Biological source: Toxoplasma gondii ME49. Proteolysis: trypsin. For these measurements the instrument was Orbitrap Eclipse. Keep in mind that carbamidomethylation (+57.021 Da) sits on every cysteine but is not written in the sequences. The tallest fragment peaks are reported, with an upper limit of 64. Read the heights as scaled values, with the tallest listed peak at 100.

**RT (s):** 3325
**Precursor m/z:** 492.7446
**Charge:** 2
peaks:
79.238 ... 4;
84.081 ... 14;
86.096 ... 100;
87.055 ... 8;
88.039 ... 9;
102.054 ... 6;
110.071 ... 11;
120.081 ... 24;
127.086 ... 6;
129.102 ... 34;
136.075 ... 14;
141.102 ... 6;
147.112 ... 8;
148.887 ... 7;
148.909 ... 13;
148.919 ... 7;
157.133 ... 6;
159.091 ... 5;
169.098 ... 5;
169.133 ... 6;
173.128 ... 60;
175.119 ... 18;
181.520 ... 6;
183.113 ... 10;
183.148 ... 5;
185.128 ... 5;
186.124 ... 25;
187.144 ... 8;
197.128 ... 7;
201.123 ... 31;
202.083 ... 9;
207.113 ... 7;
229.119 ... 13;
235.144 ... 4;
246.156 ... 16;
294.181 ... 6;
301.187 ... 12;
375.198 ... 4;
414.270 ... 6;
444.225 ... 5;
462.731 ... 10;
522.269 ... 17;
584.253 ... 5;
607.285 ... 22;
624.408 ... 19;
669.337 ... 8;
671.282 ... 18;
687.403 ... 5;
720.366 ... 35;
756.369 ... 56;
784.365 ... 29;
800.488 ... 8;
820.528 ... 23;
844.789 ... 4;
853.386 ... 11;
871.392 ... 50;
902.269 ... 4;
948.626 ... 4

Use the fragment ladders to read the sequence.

For the precursor at m/z 492.7446 in charge state 2+, the neutral mass is 983.475 Da.

The y series goes from the C-terminus, and its starting value is water plus a proton (19.018):
y1 175.119: +156.101 = R
y2 246.156: +71.037 = A
y3 375.198: +129.042 = E
y4 522.269: +147.071 = F
y5 669.337: +147.068 = F
y6 756.369: +87.032 = S
y7 871.392: +115.023 = D
Step from the last y ion to MH+: 113.09 = L/I

Answer: the peptide is IDSFFEAR, with calculated mass 983.471 Da. The steps do not tell L from I, so the letters chosen there are not shown by the ladders.

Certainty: very strong, 99%
Identified fragments: 86.10 (immonium L/I), 756.37 (y6), 871.39 (y7), 201.12 (a2), 120.08 (immonium F), 175.12 (y1), 522.27 (y4), 246.16 (y2), 229.12 (b2), 853.39 (y7-H2O), 88.04 (immonium D), 669.34 (y5), 102.05 (immonium E), 375.20 (y3)